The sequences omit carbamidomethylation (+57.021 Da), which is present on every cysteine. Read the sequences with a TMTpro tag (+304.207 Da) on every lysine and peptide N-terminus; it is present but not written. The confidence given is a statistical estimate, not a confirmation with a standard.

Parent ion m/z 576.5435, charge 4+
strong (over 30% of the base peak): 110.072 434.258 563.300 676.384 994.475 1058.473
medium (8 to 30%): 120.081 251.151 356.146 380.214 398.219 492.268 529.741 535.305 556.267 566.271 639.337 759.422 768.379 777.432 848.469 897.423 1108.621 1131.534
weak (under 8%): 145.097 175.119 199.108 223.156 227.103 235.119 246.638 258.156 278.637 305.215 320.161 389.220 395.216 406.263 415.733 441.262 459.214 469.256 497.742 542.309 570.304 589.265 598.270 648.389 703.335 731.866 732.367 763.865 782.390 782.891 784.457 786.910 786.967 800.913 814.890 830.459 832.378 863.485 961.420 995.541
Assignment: EELTAFLHPEEFPHM(+15.99)R
P(correct): 99%
Not ruled out: none
Mods: oxidation on M15
Formula: C98[13C]7H156N24[15N]2O30S
Theoretical neutral mass: 2302.1377 Da
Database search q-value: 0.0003
From protein: Reticulocalbin-3 (Rcn3, Q8BH97)
Peak annotations:
y1 175.12
y3 459.21
y4 556.27
y4²⁺ 278.64
y5 703.34
y5³⁺ 235.12
y6 832.38
y7 961.42
y8 1058.47
y8²⁺ 529.74
y9²⁺ 598.27
y12²⁺ 763.87
b1 434.26
b2 563.30
b3 676.38
b4 777.43
b5 848.47
b6 995.54
b7 1108.62
b11²⁺ 800.91
y2-CH4SO 258.16
y3-CH4SO 395.22
y4-CH4SO 492.27
y4-CH4SO²⁺ 246.64
y5-CH4SO 639.34
y6-CH4SO 768.38
y7-CH4SO 897.42
y8-CH4SO 994.48
y8-CH4SO²⁺ 497.74
y9-CH4SO 1131.53
y9-CH4SO²⁺ 566.27
y9-H2O²⁺ 589.27
y12-CH4SO²⁺ 731.87
b4-H2O 759.42
b5-H2O 830.46
a1 406.26
a2 535.31
a3 648.39
internal-PE-CO 199.11
internal-LH-CO 223.16
internal-PE 227.10
internal-LH 251.15
internal-TAF 320.16
internal-PEE 356.15
internal-FLH 398.22
internal-AFLH 469.26
imm(H) 110.07
imm(F) 120.08
whole tag 305.22
y12-CH4SO²⁺ M+1 732.37

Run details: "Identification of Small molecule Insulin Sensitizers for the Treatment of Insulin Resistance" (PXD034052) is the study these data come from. Origin (species): Mus musculus. Protease: trypsin. Precursors were fragmented using HCD; instrument: Orbitrap Eclipse.